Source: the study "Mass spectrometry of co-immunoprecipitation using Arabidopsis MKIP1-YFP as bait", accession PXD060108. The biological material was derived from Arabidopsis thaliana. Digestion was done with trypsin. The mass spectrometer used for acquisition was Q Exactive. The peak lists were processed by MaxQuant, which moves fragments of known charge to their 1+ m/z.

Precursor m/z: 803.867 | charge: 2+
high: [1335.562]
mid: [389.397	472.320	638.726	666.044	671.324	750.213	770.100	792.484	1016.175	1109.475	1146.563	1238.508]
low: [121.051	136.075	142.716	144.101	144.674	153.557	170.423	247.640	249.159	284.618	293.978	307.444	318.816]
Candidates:
1) ASLPEYDAYESFSK	0.60
Measured neutral mass: 1605.719 Da
Matched peaks:
  136.075 imm(Y)
  1109.475 y9
  1238.508 y10
  1335.562 y11